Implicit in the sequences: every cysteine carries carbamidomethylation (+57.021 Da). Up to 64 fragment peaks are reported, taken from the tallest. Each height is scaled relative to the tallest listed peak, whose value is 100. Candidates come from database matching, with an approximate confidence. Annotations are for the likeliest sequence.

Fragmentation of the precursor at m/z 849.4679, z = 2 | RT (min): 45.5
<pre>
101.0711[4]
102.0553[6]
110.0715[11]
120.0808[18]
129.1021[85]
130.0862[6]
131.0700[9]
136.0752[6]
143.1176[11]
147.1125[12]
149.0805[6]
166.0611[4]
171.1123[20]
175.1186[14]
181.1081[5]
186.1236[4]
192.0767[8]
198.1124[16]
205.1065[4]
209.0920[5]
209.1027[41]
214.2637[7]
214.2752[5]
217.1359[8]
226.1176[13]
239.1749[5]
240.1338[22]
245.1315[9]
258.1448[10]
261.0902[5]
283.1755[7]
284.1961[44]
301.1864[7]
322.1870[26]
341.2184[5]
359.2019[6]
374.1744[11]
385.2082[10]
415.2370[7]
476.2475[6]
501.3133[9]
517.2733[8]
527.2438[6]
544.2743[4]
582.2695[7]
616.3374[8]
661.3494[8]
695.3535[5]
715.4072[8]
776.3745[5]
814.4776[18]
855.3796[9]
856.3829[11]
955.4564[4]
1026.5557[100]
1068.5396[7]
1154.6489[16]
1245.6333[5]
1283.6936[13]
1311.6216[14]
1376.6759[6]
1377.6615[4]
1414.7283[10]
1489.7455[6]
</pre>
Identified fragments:
- 102.0553: Imm-E
- 143.1176: a2
- 171.1123: b2
- 175.1186: y1
- 240.1338: VGT-18 internal
- 258.1448: VGT internal
- 284.1961: b3
- 359.2019: y3
- 374.1744: LME internal
- 415.2370: b4
- 517.2733: y5
- 544.2743: b5
- 616.3374: y6
- 715.4072: y7
- 814.4776: y8
- 1026.5557: y10
- 1154.6489: y11
- 1283.6936: y12
- 1414.7283: y13
ID: AVLMEKPDVVVGTPSR (confidence 99%)
Precursor error: +1.8 ppm; Intensity explained: 42%; Cleavages seen: 11 of 15; From protein: Probable ATP-dependent RNA helicase DDX56 (Ddx56, Q9D0R4); Neutral mass: 1696.921 Da

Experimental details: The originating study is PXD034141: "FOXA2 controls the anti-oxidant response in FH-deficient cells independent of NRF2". Biological source: Mus musculus. The sample: strain: Fh1-/- clone 1 cell line; material: cells; genotype: Fh1 knockout; time: 48 hours culture; extract: RIME immunoprecipitation, on-bead tryptic digest. Proteolysis was carried out with trypsin. MS instrument: Q Exactive HF | fragmentation: HCD.